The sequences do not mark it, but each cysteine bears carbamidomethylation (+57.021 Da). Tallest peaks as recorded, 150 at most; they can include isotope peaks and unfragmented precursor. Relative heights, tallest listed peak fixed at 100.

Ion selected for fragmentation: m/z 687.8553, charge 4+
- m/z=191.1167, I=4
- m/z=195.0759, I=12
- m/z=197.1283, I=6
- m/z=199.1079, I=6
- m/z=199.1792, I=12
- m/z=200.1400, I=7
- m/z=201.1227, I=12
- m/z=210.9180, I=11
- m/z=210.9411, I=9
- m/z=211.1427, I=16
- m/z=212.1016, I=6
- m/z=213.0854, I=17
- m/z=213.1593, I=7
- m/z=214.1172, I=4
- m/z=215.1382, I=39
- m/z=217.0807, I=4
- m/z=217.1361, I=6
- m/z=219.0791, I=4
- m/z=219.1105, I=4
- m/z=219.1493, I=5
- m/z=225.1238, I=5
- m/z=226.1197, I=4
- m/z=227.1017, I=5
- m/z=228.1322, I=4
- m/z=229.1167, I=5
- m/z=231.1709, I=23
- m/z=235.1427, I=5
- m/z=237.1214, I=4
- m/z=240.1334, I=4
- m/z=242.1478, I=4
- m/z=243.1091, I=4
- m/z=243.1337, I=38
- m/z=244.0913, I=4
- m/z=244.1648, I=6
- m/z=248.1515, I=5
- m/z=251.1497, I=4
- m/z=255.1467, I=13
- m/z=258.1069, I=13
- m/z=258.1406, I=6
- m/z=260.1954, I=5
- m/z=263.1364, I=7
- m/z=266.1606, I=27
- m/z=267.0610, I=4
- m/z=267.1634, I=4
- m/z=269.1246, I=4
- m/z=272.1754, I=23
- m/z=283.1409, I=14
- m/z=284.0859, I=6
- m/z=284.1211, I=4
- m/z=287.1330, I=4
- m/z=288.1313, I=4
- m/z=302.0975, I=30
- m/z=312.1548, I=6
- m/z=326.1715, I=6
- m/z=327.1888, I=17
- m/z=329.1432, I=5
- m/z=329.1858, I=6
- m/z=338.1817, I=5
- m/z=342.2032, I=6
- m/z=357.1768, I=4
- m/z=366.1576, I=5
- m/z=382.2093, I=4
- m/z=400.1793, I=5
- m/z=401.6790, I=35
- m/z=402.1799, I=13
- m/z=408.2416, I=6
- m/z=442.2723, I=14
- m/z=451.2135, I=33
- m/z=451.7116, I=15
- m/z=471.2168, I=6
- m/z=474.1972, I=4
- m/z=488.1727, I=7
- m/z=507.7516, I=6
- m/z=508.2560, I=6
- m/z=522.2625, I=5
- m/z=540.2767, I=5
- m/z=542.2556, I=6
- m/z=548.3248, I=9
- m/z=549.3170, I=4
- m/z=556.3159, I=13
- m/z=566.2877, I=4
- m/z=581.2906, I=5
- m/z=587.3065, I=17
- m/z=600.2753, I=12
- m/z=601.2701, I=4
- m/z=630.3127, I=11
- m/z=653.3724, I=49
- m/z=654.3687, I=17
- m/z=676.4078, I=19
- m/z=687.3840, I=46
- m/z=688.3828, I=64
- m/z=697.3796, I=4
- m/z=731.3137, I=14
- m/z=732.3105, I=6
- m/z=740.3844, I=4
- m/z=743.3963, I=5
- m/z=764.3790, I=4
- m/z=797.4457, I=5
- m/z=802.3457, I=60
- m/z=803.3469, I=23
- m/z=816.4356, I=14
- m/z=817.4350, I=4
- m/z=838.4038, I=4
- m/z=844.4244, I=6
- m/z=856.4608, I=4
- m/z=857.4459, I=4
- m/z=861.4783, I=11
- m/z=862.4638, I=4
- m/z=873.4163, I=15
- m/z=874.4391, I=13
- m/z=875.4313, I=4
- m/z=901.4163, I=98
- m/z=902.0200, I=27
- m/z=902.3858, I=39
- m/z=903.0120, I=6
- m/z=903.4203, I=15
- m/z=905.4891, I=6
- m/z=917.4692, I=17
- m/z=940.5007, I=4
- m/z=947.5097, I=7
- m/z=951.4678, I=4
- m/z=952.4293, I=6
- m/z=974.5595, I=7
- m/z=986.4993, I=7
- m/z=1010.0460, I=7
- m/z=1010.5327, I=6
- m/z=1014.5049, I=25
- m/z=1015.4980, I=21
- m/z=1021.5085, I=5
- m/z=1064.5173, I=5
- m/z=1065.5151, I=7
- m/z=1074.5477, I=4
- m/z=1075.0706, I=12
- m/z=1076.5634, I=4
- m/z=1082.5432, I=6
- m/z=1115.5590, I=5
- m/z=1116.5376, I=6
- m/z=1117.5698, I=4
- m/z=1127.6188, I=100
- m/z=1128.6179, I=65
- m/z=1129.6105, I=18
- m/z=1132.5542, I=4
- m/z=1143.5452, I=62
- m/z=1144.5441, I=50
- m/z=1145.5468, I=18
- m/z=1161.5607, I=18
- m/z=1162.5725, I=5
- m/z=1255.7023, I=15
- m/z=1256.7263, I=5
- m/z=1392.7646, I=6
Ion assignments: 255.1467: y2-NH3, 272.1754: y2, 284.0859: b3-H2O, 302.0975: b3, 326.1715: internal-DPL, 327.1888: y6^2, 329.1858: y3, 338.1817: internal-SIH, 382.2093: internal-PNIG, 442.2723: y4, 488.1727: b4, 556.3159: y5, 601.2701: b5, 653.3724: y6, 676.4078: internal-PLSIHK, 816.4356: y7, 817.4350: y7 iso1, 902.0200: y16^2, 917.4692: y8, 1010.0460: y18^2, 1127.6188: y10, 1128.6179: y10 iso1, 1255.7023: y11, 1392.7646: y12
Call: DGEWIETDPLSIHKPLTYPNIGPR - firm
Modified residues: none
Chemical formula: C125H190N32O38
Mass error: +0.1 ppm
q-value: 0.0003
Observed mass: 2747.392 Da

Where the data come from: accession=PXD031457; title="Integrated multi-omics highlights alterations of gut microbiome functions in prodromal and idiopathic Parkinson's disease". The sample: organism: human gut metagenome; material: feces. The peptides result from digestion with trypsin. Recorded on Q Exactive HF.